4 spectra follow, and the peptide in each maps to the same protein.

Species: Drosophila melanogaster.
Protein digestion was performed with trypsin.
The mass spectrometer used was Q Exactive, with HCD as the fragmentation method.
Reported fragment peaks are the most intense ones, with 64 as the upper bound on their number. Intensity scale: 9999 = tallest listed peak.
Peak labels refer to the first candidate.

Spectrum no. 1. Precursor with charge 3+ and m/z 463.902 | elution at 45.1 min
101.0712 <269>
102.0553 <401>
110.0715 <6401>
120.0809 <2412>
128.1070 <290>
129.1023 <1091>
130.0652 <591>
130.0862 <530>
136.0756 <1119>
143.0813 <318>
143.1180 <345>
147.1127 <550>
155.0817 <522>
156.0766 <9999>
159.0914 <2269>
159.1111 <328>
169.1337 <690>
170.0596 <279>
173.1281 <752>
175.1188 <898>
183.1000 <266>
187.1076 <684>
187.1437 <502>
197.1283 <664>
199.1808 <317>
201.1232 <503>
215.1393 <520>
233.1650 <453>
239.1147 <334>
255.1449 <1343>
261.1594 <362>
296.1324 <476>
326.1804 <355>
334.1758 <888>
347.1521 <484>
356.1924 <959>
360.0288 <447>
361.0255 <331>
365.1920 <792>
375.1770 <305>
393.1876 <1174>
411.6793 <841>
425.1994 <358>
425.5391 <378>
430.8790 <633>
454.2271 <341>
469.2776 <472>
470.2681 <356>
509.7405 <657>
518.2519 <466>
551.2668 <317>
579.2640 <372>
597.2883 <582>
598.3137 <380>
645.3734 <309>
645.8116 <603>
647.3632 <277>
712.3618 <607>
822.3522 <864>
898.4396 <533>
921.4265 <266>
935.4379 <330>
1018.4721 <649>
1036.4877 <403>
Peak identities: 156.0766 = y(1) +H, 255.1449 = y(2) +V, 356.1924 = y(3) +T, 469.2776 = y(4) +I, 598.3137 = y(5) +E, 712.3618 = y(6) +N, 898.4396 = y(7) +W, 518.2519 = y(8)++ +H, 597.2883 = y(10)++ +GT, 645.8116 = y(11)++ +P, 430.8790 = y(11)+++, 197.1283 = b(2) +VP, 921.4265 = b(8), 1018.4721 = y(8)-NH3, 509.7405 = y(8)-NH3++, 169.1337 = a(2), 155.0817 = int. PG, 173.1281 = int. TV-CO, 187.1437 = int. IT-CO, 201.1232 = int. TV, 215.1393 = int. IT, 239.1147 = int. TH, 296.1324 = int. GTH, 393.1876 = int. PGTH, 579.2640 = int. PGTHW, 102.0553 = immonium E, 110.0715 = immonium H, 159.0914 = immonium W
Ranked matches:
#1 VPGTHWNEITVH: 99%

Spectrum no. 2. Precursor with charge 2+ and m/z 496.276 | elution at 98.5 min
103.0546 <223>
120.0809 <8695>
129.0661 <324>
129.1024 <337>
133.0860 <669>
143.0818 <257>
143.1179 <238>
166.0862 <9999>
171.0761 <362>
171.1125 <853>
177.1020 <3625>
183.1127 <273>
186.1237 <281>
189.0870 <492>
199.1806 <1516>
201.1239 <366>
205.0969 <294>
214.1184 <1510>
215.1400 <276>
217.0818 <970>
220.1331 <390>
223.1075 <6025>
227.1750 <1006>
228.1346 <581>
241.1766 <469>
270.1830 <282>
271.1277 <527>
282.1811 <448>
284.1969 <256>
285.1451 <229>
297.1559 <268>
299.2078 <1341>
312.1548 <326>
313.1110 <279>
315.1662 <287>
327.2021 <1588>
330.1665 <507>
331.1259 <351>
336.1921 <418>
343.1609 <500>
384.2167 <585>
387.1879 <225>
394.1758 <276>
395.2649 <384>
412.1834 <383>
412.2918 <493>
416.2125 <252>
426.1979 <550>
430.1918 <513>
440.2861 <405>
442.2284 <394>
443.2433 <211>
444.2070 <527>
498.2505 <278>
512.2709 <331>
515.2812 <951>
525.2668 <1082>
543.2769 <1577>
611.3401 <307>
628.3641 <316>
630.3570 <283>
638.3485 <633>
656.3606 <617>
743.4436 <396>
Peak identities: 166.0862 = y(1) +F, 223.1075 = y(2) +G, 336.1921 = y(3) +L, 217.0818 = b(2) +TD, 330.1665 = b(3) +I, 387.1879 = b(4) +G, 444.2070 = b(5) +G, 543.2769 = b(6) +V, 656.3606 = b(7) +L, 205.0969 = y(2)-H2O, 312.1548 = b(3)-H2O, 426.1979 = b(5)-H2O, 525.2668 = b(6)-H2O, 638.3485 = b(7)-H2O, 189.0870 = a(2), 416.2125 = a(5), 515.2812 = a(6), 628.3641 = a(7), 143.1179 = int. IG-CO, 171.1125 = int. IG, 199.1806 = int. LL-CO, 214.1184 = int. GGV, 227.1750 = int. LL, 228.1346 = int. IGG, 270.1830 = int. GVL, 284.1969 = int. LLG, 327.2021 = int. IGGV, 343.1609 = int. DIGG, 120.0809 = immonium F
Ranked matches:
#1 TDIGGVLLGF: 99%

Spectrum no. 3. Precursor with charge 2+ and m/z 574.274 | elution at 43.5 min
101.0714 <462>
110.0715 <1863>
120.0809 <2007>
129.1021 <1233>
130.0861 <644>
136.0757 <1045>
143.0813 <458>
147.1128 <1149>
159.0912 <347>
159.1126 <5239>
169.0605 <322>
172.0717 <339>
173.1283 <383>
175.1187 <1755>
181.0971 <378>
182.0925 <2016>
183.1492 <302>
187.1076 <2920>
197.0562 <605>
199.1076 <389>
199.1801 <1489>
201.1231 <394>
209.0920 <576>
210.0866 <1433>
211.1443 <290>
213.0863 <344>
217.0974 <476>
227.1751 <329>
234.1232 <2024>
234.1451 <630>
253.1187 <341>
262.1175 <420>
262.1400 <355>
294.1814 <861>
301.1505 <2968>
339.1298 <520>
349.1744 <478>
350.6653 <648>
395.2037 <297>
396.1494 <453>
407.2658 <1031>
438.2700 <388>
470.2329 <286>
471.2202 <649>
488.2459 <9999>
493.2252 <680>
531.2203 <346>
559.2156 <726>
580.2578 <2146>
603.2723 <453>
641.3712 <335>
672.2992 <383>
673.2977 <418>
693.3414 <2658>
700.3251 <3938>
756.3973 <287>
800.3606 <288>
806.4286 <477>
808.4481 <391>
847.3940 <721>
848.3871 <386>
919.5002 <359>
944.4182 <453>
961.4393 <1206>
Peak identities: 175.1187 = y(1) +R, 488.2459 = y(4) +PSE, 603.2723 = y(5) +D, 700.3251 = y(6) +P, 350.6653 = y(6)++, 847.3940 = y(7) +F, 961.4393 = y(8) +N, 187.1076 = b(2) +SV, 301.1505 = b(3) +N, 470.2329 = y(4)-H2O, 471.2202 = y(4)-NH3, 944.4182 = y(8)-NH3, 159.1126 = a(2), 213.0863 = int. PD, 234.1232 = int. NF-CO, 262.1175 = int. NF, 120.0809 = immonium F
Ranked matches:
#1 SVNFPDPSER: 99%

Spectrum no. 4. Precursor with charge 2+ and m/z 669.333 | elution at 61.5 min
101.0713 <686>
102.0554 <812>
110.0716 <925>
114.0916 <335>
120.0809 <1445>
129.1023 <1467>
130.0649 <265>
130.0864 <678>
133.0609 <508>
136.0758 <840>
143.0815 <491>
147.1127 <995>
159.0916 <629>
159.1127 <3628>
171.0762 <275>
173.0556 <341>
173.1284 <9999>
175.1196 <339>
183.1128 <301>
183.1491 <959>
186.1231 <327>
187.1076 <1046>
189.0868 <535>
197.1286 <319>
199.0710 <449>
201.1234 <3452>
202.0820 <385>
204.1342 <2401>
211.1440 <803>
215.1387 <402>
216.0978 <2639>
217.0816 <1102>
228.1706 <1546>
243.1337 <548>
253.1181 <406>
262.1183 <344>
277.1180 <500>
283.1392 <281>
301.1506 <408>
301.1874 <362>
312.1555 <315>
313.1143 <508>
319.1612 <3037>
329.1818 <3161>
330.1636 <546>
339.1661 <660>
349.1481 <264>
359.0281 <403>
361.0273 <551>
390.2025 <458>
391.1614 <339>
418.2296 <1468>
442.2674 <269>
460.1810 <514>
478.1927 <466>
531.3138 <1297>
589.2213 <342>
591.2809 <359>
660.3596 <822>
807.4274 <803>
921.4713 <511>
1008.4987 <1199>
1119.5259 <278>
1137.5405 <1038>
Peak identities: 147.1127 = y(1) +K, 204.1342 = y(2) +G, 319.1612 = y(3) +D, 418.2296 = y(4) +V, 531.3138 = y(5) +L, 660.3596 = y(6) +E, 807.4274 = y(7) +F, 921.4713 = y(8) +N, 1008.4987 = y(9) +S, 1137.5405 = y(10) +E, 201.1234 = b(2) +SL, 330.1636 = b(3) +E, 129.1023 = y(1)-H2O, 130.0864 = y(1)-NH3, 186.1231 = y(2)-H2O, 187.1076 = y(2)-NH3, 301.1506 = y(3)-H2O, 1119.5259 = y(10)-H2O, 183.1128 = b(2)-H2O, 312.1555 = b(3)-H2O, 173.1284 = a(2), 173.0556 = int. DG, 189.0868 = int. ES-CO, 199.0710 = int. ES-H2O, 202.0820 = int. SN, 215.1387 = int. LE-CO, 217.0816 = int. ES, 243.1337 = int. LE, 262.1183 = int. NF, 277.1180 = int. FE, 349.1481 = int. SNF, 390.2025 = int. FEL, 391.1614 = int. NFE, 478.1927 = int. ESNF, 102.0554 = immonium E, 120.0809 = immonium F
Ranked matches:
#1 SLESNFELVDGK: 99%

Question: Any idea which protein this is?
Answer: Nuclear RNA export factor 2 (nxf2, Q9VV73).

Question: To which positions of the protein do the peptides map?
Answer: VPGTHWNEITVH (37-48), SLESNFELVDGK (272-283), TDIGGVLLGF (718-727), SVNFPDPSER (771-780).

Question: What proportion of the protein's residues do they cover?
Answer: The coverage comes to 44 of 841 residues, or 5%.